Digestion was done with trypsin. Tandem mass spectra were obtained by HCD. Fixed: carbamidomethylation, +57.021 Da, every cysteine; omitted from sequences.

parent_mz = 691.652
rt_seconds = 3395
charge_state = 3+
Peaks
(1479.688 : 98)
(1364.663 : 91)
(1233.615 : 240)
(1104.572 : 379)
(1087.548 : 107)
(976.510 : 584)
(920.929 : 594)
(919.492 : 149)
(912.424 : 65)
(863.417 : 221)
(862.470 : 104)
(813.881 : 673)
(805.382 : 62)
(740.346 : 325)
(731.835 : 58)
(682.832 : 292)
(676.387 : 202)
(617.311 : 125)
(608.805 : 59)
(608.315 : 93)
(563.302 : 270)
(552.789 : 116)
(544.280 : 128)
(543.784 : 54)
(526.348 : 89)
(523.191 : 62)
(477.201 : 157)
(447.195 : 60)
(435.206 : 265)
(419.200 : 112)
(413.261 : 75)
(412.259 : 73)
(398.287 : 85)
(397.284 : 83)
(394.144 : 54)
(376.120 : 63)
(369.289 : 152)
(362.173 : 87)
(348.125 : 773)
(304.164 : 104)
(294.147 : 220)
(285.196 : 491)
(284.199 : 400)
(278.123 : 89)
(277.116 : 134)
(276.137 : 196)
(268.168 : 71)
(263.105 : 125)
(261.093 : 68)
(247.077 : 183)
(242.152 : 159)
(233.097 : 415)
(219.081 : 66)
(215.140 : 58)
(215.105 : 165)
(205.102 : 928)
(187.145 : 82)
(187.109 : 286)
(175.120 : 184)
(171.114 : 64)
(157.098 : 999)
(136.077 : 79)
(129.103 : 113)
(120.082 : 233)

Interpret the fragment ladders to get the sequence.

Converting the precursor at m/z 691.652 (3+) to neutral mass gives 2071.934 Da.

y series | from C-terminus | start H2O + H+ (19.018):
y1 175.120: +156.102 = R
y2 304.164: +129.044 = E
y3 435.206: +131.042 = M
y4 563.302: +128.096 = K
y5 676.387: +113.085 = L/I
y6 862.470: +186.083 = W
y7 919.492: +57.022 = G
y8 976.510: +57.018 = G
y9 1104.572: +128.062 = Q
y10 1233.615: +129.043 = E
y11 1364.663: +131.048 = M
y12 1479.688: +115.025 = D
Beyond the last y ion, up to the whole peptide (MH+): 593.25 = a gap of unknown composition

Take a proton (1.007) as the start and read the b series from the N-terminus:
b2 233.097: +232.090 = tentatively M + T, order unknown
b3 348.125: +115.028 = D
b4 447.195: +99.070 = V

From b 447.195, y 1479.688 and the neutral mass: 147.07 = F

From these steps alone: [232.090 Da]DVFDMEQGGWLKMER. Mass does not tell L from I, so L stands for either.

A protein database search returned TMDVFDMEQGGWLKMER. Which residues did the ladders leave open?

- TM: calculated 232.088, observed 232.090
Calculated mass 2071.917 Da; observed 2071.934 Da.

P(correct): 0.99
Ion assignments:
* 175.120 = y1 +R
* 304.164 = y2 +E
* 435.206 = y3 +M
* 563.302 = y4 +K
* 676.387 = y5 +L
* 862.470 = y6 +W
* 919.492 = y7 +G
* 976.510 = y8 +G
* 1104.572 = y9 +Q
* 552.789 = y9^2
* 1233.615 = y10 +E
* 617.311 = y10^2
* 1364.663 = y11 +M
* 682.832 = y11^2
* 1479.688 = y12 +D
* 740.346 = y12^2
* 813.881 = y13^2 +F
* 863.417 = y14^2 +V
* 920.929 = y15^2 +D
* 233.097 = b2 +TM
* 348.125 = b3 +D
* 447.195 = b4 +V
* 1087.548 = y9-NH3
* 543.784 = y9-H2O^2
* 544.280 = y9-NH3^2
* 731.835 = y12-NH3^2
* 912.424 = y15-NH3^2
* 205.102 = a2
* 419.200 = a4
* 187.109 = DV-CO internal
* 215.105 = DV internal
* 219.081 = MD-CO internal
* 247.077 = MD internal
* 261.093 = ME internal
* 263.105 = FD internal
* 362.173 = DVF internal
* 376.120 = DME internal
* 394.144 = FDM internal
* 477.201 = DVFD internal
* 523.191 = FDME internal
* 120.082 = imm F